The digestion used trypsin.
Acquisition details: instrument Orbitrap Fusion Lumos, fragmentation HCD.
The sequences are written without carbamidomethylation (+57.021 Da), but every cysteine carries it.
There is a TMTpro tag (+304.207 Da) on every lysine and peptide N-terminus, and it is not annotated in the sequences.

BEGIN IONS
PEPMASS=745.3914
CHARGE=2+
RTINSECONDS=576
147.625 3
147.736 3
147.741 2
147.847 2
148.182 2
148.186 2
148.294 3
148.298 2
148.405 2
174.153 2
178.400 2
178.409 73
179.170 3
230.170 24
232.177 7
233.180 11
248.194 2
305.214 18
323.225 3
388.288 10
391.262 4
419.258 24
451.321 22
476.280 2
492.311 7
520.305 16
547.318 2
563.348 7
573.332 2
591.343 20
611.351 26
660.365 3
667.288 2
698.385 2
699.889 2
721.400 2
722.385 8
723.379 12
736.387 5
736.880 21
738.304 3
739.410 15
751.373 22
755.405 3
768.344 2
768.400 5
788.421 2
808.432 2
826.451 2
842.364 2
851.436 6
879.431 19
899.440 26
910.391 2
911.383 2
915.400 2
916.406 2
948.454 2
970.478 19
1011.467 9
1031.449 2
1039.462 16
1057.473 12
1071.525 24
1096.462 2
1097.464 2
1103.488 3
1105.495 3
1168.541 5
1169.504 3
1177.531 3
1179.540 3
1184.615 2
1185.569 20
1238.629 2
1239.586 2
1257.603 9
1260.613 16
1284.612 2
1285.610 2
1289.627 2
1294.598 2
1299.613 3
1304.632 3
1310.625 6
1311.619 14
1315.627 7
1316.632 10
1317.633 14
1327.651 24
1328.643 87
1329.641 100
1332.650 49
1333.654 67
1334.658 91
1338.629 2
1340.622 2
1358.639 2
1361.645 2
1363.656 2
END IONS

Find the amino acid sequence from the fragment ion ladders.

The precursor m/z of 745.3914 at charge 2+ translates to a neutral mass of 1488.768 Da.

Reading from the C-terminal end, the y series starts at water plus a proton (19.018):
y1 451.321: +432.303 = K(+304.21)
y2 611.351: +160.030 = C(+57.02)
y3 739.410: +128.059 = Q
y4 899.440: +160.030 = C(+57.02)
y5 970.478: +71.038 = A
y6 1071.525: +101.047 = T
MH+ - last y ion: 418.25 = N with the terminal +304.21

b series read N-terminus first; origin at a proton (1.007):
b1 419.258: +418.251 = N with the terminal +304.21
b2 520.305: +101.047 = T
b3 591.343: +71.038 = A
b4 751.373: +160.030 = C(+57.02)
b5 879.431: +128.058 = Q
b6 1039.462: +160.031 = C(+57.02)
(MH+ - H2O) less the final b ion: 432.30 = K(+304.21)

Match: NTACQCK, calculated mass 1488.767 Da.

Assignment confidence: confident
Assignments:
  305.214 intact tag
  391.262 a1
  419.258 b1
  451.321 y1
  492.311 a2
  520.305 b2
  563.348 a3
  573.332 b3-18
  591.343 b3
  611.351 y2
  721.400 y3-18
  722.385 y3-17
  723.379 a4
  736.387 parent-18(2+)
  736.880 parent-17(2+)
  739.410 y3
  751.373 b4
  851.436 a5
  879.431 b5
  899.440 y4
  970.478 y5
  1011.467 a6
  1039.462 b6
  1071.525 y6